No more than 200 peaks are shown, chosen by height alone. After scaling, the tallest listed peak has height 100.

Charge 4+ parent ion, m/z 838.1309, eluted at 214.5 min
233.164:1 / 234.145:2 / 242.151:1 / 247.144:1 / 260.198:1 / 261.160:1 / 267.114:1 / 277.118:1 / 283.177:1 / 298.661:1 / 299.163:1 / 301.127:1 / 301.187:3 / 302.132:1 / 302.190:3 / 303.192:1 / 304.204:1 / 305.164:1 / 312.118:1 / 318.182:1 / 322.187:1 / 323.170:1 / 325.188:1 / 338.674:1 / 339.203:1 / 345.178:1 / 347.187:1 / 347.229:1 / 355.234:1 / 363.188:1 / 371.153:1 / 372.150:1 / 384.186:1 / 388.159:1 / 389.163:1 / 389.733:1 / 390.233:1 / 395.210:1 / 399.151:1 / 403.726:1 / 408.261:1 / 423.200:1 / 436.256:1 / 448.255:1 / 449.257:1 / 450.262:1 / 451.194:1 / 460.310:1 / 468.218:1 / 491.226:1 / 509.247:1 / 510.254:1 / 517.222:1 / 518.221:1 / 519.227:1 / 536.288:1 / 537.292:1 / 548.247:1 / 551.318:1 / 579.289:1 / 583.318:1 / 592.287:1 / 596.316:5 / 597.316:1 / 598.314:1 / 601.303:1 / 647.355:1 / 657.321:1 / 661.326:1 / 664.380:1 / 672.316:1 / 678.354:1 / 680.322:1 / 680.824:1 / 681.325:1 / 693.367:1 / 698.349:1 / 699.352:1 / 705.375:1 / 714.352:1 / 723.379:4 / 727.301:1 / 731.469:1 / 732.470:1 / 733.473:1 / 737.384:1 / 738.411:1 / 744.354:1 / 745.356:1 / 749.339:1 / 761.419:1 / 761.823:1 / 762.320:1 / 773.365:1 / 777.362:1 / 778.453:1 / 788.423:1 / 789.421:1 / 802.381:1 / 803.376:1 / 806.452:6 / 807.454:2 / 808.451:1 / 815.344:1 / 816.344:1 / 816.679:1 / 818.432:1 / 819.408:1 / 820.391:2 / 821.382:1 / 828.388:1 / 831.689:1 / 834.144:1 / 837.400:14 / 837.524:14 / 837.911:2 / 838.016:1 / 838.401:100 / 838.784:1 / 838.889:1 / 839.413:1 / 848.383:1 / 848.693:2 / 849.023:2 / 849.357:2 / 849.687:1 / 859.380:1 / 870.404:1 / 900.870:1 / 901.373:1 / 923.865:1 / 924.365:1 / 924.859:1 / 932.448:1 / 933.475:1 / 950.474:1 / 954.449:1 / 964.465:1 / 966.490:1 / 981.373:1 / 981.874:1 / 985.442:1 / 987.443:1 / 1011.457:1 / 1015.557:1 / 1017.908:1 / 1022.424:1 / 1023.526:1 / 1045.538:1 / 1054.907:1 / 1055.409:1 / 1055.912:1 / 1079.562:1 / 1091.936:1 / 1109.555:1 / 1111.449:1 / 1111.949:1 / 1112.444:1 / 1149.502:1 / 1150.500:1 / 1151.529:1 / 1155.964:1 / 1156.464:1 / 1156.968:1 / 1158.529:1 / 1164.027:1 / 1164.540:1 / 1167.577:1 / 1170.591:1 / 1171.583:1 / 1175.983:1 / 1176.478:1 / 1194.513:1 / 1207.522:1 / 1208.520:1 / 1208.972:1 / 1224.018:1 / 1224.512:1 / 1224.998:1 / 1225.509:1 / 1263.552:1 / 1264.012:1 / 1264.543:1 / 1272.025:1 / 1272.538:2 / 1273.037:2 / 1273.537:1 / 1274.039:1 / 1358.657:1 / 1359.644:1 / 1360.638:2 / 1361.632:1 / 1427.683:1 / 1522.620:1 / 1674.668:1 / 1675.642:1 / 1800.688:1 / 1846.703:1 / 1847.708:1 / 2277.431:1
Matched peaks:
| m/z | ion |
|---|---|
| 233.164 | internal IF-CO |
| 234.145 | y_2+ |
| 242.151 | internal QI |
| 261.160 | internal IF |
| 277.118 | internal FE |
| 298.661 | b_6++ |
| 299.163 | b_6++ isotope |
| 323.170 | internal PPQ |
| 325.188 | internal NPL |
| 338.674 | b_7-NH3++ |
| 339.203 | internal PQI |
| 345.178 | y_3-H2O+ |
| 347.187 | b_7++ |
| 363.188 | y_3+ |
| 395.210 | b_8-NH3++ |
| 403.726 | b_8++ |
| 436.256 | internal LPPQ |
| 468.218 | internal PAQGN |
| 510.254 | y_4+ |
| 579.289 | b_6-NH3+ |
| 596.316 | b_6+ |
| 597.316 | b_6+ isotope |
| 598.314 | b_6+ 2nd isotope |
| 657.321 | y_5+ |
| 693.367 | b_7+ |
| 698.349 | internal PPQIFN(deam) |
| 699.352 | internal PPQIFN(deam) isotope |
| 744.354 | y_6+ |
| 745.356 | y_6+ isotope |
| 778.453 | a_8+ |
| 789.421 | b_8-NH3+ |
| 806.452 | b_8+ |
| 807.454 | b_8+ isotope |
| 808.451 | b_8+ 2nd isotope |
| 816.344 | y_20+++ |
| 816.679 | y_20+++ isotope |
| 848.693 | y_21+++ |
| 849.023 | y_21+++ isotope |
| 849.357 | y_21+++ 2nd isotope |
| 849.687 | y_21+++ 3rd isotope |
| 859.380 | y_7+ |
| 923.865 | y_15++ |
| 924.365 | y_15++ isotope |
| 924.859 | y_15++ 2nd isotope |
| 981.373 | y_16++ |
| 981.874 | y_16++ isotope |
| 1054.907 | y_17++ |
| 1055.409 | y_17++ isotope |
| 1055.912 | y_17++ 2nd isotope |
| 1111.449 | y_18++ |
| 1111.949 | y_18++ isotope |
| 1112.444 | y_18++ 2nd isotope |
| 1194.513 | y_10+ |
| 1224.018 | y_20++ |
| 1224.512 | y_20++ isotope |
| 1264.012 | y_21-NH3++ |
| 1272.538 | y_21++ |
| 1273.037 | y_21++ isotope |
| 1273.537 | y_21++ 2nd isotope |
| 1274.039 | y_21++ 3rd isotope |
| 1674.668 | y_13+ |
| 1846.703 | y_15+ |
| 1847.708 | y_15+ isotope |
Interpretation: KPAQGNPLPPQIFN(deam)GDRYC(cm)GDYDSFFESK
Probability: 0.98
Modified residues: deamidation on N14 and carboxymethylation on C19 | Calculated mass: 3348.5034 Da | Error: -2.6 ppm | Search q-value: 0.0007 | Precursor neutral mass: 3348.494 Da | Order not shown by the fragments: K1-N6, P10-Q11, G15-D16, R17-C19, G20-Y22, S28-K29

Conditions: Species listed for the study: Callithrix jacchus and Mus musculus. Protein cleavage by trypsin. Fragment spectra were generated by HCD and measured on Q Exactive HF-X.